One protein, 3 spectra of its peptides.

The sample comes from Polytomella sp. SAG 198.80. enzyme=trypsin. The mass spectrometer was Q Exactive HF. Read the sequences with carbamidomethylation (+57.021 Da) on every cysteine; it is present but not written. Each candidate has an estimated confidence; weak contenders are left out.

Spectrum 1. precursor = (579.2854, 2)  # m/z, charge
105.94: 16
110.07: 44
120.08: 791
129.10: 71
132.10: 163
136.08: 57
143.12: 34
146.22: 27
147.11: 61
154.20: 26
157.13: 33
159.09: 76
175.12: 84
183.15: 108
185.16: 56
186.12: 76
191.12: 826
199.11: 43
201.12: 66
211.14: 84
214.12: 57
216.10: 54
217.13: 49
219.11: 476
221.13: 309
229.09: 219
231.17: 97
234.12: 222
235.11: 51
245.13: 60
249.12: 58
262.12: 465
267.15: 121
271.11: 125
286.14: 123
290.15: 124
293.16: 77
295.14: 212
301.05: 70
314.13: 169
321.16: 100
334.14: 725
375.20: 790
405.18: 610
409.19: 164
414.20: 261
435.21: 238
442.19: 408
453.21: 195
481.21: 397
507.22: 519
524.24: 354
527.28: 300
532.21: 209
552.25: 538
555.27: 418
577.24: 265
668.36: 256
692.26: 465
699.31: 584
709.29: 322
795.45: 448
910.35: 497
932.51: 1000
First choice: AFADFFNNVL - 99%
Marked peaks: y(1) (132.10), y(2) (231.17), b(2) (219.11), b(3) (290.15), b(4) (405.18), b(5) (552.25), b(6) (699.31), a(2) (191.12), internal FAD (334.14), internal FFN (409.19), internal FADF (481.21), imm(F) (120.08)

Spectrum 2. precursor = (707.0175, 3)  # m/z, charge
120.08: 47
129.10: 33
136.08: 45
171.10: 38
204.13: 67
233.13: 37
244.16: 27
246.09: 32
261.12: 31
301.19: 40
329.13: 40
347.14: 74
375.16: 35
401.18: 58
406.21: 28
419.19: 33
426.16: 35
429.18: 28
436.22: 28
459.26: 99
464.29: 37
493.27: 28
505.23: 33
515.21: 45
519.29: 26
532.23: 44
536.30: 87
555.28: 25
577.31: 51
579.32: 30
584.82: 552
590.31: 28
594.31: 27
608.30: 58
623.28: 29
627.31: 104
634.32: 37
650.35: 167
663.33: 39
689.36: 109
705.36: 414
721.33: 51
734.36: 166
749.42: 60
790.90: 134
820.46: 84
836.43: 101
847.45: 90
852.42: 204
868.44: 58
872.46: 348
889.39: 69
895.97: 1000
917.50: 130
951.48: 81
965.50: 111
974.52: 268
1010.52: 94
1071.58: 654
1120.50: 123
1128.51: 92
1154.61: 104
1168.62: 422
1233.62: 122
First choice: MNTWPYGTPPGPGIADFIGK - 99%
Marked peaks: y(2) (204.13), y(4) (464.29), y(5) (579.32), y(6) (650.35), y(8) (820.46), y(9) (917.50), y(9) 2+ (459.26), y(10) (974.52), y(11) (1071.58), y(11) 2+ (536.30), y(12) (1168.62), y(12) 2+ (584.82), b(2) (246.09), b(3) (347.14), y(1)-H2O (129.10), b(3)-H2O (329.13), b(4)-H2O (515.21), internal PPGPG (406.21), internal PYGT (419.19), internal PGPGIA (493.27), internal PPGPGI (519.29), imm(F) (120.08), imm(Y) (136.08)

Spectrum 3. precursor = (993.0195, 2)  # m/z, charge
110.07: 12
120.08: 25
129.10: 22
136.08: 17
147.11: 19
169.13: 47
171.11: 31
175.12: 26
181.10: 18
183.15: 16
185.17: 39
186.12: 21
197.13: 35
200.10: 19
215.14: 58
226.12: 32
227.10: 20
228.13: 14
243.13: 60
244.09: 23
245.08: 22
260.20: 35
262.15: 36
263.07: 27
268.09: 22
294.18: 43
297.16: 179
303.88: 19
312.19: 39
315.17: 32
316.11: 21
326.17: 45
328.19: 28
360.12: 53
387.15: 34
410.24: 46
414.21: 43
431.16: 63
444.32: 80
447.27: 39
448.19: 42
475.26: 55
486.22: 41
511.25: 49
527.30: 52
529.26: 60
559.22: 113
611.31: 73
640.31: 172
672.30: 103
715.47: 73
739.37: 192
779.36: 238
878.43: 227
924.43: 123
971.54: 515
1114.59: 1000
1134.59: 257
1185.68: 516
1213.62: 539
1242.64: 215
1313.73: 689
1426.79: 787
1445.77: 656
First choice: M(ox)DPAQIQNDIQTAVALLK - 99%
Marked peaks: y(1) (147.11), y(2) (260.20), y(4) (444.32), y(7) (715.47), y(11) (1185.68), y(12) (1313.73), b(2) (263.07), b(3) (360.12), b(4) (431.16), b(5) (559.22), b(6) (672.30), y(1)-H2O (129.10), internal PAQ (297.16), internal PAQI (410.24)

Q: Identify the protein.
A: Dienelactone hydrolase domain-containing protein (PPAR00522_LOCUS7713, A0A7S0UT84, Polytomella parva).

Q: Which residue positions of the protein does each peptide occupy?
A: MNTWPYGTPPGPGIADFIGK (85-104), MDPAQIQNDIQTAVALLK (105-122), AFADFFNNVL (237-246).

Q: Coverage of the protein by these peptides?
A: 48 of 246 residues, which is 20%.